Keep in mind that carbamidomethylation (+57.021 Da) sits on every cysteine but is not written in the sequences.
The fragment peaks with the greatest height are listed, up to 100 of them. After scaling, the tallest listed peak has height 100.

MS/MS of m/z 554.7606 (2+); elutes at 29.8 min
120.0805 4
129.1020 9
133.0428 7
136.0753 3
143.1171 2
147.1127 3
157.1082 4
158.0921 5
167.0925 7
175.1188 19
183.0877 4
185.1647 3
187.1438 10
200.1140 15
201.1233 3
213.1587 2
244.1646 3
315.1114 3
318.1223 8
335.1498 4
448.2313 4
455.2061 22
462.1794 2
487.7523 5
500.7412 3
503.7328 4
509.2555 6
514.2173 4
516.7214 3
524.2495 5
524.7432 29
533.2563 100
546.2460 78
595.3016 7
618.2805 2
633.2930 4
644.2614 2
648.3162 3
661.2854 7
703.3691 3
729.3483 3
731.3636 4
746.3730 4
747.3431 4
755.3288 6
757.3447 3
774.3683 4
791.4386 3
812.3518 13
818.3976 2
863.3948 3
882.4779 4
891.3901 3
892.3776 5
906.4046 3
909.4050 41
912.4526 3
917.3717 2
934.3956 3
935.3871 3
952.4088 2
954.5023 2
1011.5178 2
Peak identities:
175.1188	y1 +R
335.1498	y2 +C
448.2313	y3 +L
595.3016	y4 +F
755.3288	y5 +C
812.3518	y6 +G
909.4050	y7 +P
455.2061	y7^2+
200.1140	b1 +[+43.0058]-R
514.2173	b4 +PGC
661.2854	b5 +F
774.3683	b6 +L
934.3956	b7 +C
157.1082	y1-H2O
158.0921	y1-NH3
318.1223	y2-NH3
892.3776	y7-NH3
644.2614	b5-NH3
757.3447	b6-NH3
917.3717	b7-NH3
633.2930	a5
746.3730	a6
906.4046	a7
546.2460	p-NH3^2+
315.1114	internal-PGC
462.1794	internal-PGCF
120.0805	imm. F
133.0428	imm. C(cam)
Potential peptides:
1. [+43.0058]-RPGCFLCR (prob. 0.99)
Mods: carbamylation on the N-terminus
Molecular formula: C45H73N17O12S2
Monoisotopic mass: 1107.5066 Da
Intensity explained: 53%
Protein: Peroxiredoxin-like 2A (PRXL2A, Q9BRX8)
Neutral mass: 1107.507 Da
Stretches of unproven order: none

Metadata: The sample was sourced from Homo sapiens. Conditions of this sample: clinical group: histologically normal; time: fetal; material: testis; extract: basic reversed-phase peptide fractionation; method: basic reversed-phase fractionation, LTQ Orbitrap Elite; fraction: 01. Protein digestion was performed with trypsin. Fragmentation = HCD.